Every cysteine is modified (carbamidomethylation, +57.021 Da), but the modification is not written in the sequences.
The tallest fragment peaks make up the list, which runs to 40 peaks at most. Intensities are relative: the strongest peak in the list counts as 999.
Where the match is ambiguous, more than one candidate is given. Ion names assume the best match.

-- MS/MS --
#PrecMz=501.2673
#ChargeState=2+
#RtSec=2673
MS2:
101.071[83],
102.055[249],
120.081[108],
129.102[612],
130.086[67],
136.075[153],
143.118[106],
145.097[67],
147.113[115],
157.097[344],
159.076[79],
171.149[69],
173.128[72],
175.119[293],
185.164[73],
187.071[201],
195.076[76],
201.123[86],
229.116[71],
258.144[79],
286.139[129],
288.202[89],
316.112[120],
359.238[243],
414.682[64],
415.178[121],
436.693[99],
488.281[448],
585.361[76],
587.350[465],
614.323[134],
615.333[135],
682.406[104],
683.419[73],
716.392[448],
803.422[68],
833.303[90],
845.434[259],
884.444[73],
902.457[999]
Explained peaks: 175.119 [y1 +R]; 288.202 [y2 +L]; 359.238 [y3 +A]; 488.281 [y4 +E]; 587.350 [y5 +V]; 716.392 [y6 +E]; 845.434 [y7 +E]; 902.457 [y8 +G]; 157.097 [b2 +VG]; 286.139 [b3 +E]; 415.178 [b4 +E]; 884.444 [y8-H2O]; 129.102 [a2]; 258.144 [a3]; 159.076 [GE-CO internal]; 187.071 [GE internal]; 201.123 [EV-CO internal]; 229.116 [EV internal]; 316.112 [GEE internal]; 102.055 [imm E]
Peptide candidates: {"VGEEVEALR": "very strong, 99%"}
Mods: none; Monoisotopic mass: 1000.5189 Da; Share of listed intensity explained: 75%; Bonds covered: 8 of 8; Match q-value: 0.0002; Precursor neutral mass: 1000.520 Da; Residues the ladder does not order: none

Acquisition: organism=Marchantia polymorpha. Experimental condition: run type: fraction series; material: thallus with rhizoids; pooled conditions: Tak-1, Tak-2, Mpfer-1, Mpmri-1; extract: strong cation exchange fractionation; fraction: SCX fraction 6. Peptides were produced with trypsin as the protease. Fragment spectra were generated by HCD and measured on Q Exactive Plus.